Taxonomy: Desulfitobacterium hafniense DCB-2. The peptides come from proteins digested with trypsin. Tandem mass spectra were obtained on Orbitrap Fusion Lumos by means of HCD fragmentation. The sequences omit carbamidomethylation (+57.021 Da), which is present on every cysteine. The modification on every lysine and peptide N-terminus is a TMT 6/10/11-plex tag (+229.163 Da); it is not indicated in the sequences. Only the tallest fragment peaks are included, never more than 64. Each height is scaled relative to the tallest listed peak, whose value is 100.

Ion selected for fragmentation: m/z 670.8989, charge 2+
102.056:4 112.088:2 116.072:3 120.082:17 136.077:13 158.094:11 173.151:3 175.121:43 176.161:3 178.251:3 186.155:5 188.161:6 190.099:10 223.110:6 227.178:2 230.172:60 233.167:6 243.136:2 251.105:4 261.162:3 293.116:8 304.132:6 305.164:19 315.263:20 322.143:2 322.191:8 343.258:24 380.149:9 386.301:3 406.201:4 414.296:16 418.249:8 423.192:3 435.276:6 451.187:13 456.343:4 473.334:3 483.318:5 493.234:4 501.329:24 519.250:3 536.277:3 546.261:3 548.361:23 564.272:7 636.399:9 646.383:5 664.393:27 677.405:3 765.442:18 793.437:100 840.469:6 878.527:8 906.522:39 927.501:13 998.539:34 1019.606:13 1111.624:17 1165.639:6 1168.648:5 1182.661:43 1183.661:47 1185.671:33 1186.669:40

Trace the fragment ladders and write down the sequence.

Taking the precursor at m/z 670.8989 with its charge of 2+, we get a neutral mass of 1339.783 Da.

Reading from the C-terminal end, the y series starts at water plus a proton (19.018):
y1 175.121: +156.103 = R
y2 322.191: +147.070 = F
y3 435.276: +113.085 = L/I
y4 548.361: +113.085 = L/I
y5 677.405: +129.044 = E
y6 840.469: +163.064 = Y
y7 927.501: +87.032 = S
y8 998.539: +71.038 = A
MH+ minus the last y ion: 342.25 = L/I with the terminal +229.16

The b series is read from the N-terminus and starts from a proton (1.007):
b1 343.258: +342.251 = L/I with the terminal +229.16
b2 414.296: +71.038 = A
b3 501.329: +87.033 = S
b4 664.393: +163.064 = Y
b5 793.437: +129.044 = E
b6 906.522: +113.085 = L/I
b7 1019.606: +113.084 = L/I
From the end of the b ladder to the whole peptide (MH+, less water): 303.17 = possibly F + R (order not shown)

The match is the peptide LASYEILFR. Its calculated mass is 1339.770 Da. These steps cannot tell L from I.

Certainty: 0.99
Fragment annotation: 102.06 immonium E, 112.09 immonium R-NH3, 120.08 immonium F, 136.08 immonium Y, 158.09 y1-NH3, 175.12 y1, 223.11 internal-SY-CO, 227.18 internal-IL, 230.17 intact tag, 233.17 internal-LF-CO, 243.14 internal-EI, 251.11 internal-SY, 261.16 internal-LF, 293.12 internal-YE, 304.13 internal-ASY-H2O, 305.16 y2-NH3, 315.26 a1, 322.14 internal-ASY, 322.19 y2, 343.26 b1, 380.15 internal-SYE, 386.30 a2, 406.20 internal-YEI, 414.30 b2, 418.25 y3-NH3, 435.28 y3, 451.19 internal-ASYE, 473.33 a3, 483.32 b3-H2O, 493.23 internal-SYEI, 501.33 b3, 548.36 y4, 636.40 a4, 646.38 b4-H2O, 664.39 b4, 677.41 y5, 765.44 a5, 793.44 b5, 840.47 y6, 878.53 a6, 906.52 b6, 927.50 y7, 998.54 y8, 1019.61 b7